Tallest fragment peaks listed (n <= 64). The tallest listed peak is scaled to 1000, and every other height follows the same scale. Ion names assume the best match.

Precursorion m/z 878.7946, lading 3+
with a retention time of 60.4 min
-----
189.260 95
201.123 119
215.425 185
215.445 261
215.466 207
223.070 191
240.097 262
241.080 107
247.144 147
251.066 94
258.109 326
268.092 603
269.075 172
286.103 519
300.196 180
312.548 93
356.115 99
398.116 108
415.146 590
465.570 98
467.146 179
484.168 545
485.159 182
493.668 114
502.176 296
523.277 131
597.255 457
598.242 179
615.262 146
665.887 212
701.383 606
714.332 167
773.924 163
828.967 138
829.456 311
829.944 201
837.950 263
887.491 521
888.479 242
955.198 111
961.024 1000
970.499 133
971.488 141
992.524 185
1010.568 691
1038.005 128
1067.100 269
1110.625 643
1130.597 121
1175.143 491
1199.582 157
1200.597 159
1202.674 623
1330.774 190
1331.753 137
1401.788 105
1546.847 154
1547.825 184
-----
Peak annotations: 201.123: int(SL) | 247.144: int(VF) | 258.109: a2 | 268.092: b2-H2O | 269.075: b2-NH3 | 286.103: b2 | 398.116: b3-NH3 | 415.146: b3 | 484.168: b4-H2O | 485.159: b4-NH3 | 502.176: b4 | 597.255: b5-H2O | 598.242: b5-NH3 | 615.262: b5 | 665.887: y11 2+ | 701.383: y6 | 714.332: b6 | 773.924: y13 2+ | 837.950: y14 2+ | 887.491: y15 2+ | 961.024: y16 2+ | 1010.568: y17 2+ | 1067.100: y18 2+ | 1110.625: y19 2+ | 1175.143: y20 2+ | 1202.674: y10 | 1330.774: y11 | 1546.847: y13
Match: [+42.0106]-NEESLVFVQTDKPIYKPEQTVK
Confidence: likely
Observed mass: 2633.362 Da

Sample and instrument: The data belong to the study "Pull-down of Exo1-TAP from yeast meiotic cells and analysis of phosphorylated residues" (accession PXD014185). Species sampled: Saccharomyces cerevisiae. Study of how the Cdc5 kinase phosphorylates the nuclease Exo1 during meiotic recombination in budding yeast. TAP-tagged Exo1 was pulled down from synchronous ndt80-deleted meiotic cells after induction of CDC5, and the gel band was analysed to map phosphorylated residues. TAP pull-down on IgG magnetic beads with benzonase, SDS-PAGE, Exo1-TAP band excised, in-gel trypsin/LysC digestion; nanoLC C18 91 min gradient, Q Exactive HF-X, top20 HCD DDA. The sample: strain: VBD2070; material: meiotic cells; genotype: ndt80 deletion, Exo1-TAP, inducible CDC5; treatment: CDC5 induction; time: 8 h 15 min in meiosis (1 h 15 min after CDC5 induction); medium: sporulation medium; extract: Exo1-TAP pull-down, excised gel band. The digest was prepared with trypsin. The measurements used Q Exactive HF-X as the mass spectrometer and HCD for fragmentation.